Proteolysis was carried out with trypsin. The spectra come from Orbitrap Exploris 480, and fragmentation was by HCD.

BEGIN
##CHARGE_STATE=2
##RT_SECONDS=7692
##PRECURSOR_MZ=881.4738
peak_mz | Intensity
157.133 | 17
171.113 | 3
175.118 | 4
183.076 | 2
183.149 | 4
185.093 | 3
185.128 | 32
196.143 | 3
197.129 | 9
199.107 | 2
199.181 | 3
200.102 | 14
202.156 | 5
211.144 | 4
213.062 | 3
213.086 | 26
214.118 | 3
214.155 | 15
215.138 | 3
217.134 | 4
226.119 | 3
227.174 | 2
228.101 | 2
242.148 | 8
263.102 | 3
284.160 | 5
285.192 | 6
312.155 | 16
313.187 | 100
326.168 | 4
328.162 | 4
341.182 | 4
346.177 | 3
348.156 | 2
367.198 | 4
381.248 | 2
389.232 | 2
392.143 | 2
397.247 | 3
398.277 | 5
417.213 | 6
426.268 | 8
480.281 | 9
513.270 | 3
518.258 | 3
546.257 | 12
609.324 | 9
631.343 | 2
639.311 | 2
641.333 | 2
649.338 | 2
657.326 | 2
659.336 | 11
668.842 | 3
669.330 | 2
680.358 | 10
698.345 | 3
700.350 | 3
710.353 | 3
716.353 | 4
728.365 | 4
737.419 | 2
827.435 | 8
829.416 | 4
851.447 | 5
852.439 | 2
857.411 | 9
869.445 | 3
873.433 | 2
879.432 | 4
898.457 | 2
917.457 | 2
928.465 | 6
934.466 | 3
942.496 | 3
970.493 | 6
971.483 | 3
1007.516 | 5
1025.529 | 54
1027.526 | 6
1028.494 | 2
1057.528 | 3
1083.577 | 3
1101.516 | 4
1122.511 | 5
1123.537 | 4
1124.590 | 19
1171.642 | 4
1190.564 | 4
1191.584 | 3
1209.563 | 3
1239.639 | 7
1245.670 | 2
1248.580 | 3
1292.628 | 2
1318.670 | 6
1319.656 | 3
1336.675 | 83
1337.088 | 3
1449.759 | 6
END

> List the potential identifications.
  LAQLPDVPTFAELGYK	near certain

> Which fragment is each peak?
157.133 → a2
171.113 → LG internal
183.149 → LP-CO internal
185.093 → PD-CO internal
185.128 → b2
197.129 → VP internal
199.107 → PT internal
200.102 → AQ internal
211.144 → LP internal
213.086 → PD internal
214.155 → QL-CO internal
242.148 → QL internal
285.192 → a3
312.155 → PDV internal
313.187 → b3
326.168 → LPD internal
346.177 → PTF internal
348.156 → FAE internal
367.198 → y3
398.277 → a4
417.213 → PTFA internal
426.268 → b4
480.281 → y4
513.270 → y9++
546.257 → PTFAE internal
609.324 → y5
657.326 → PDVPTF internal
659.336 → PTFAEL internal
668.842 → y12++
680.358 → y6
737.419 → b7
827.435 → y7
1007.516 → y9-H2O
1025.529 → y9
1124.590 → y10
1318.670 → y12-H2O
1319.656 → y12-NH3
1336.675 → y12
1449.759 → y13

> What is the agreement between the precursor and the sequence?
The calculated value is m/z 881.4747, and the resulting error is -1.0 ppm.

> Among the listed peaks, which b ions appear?
b2, b3, b4 and b7.

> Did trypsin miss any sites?
Zero missed sites.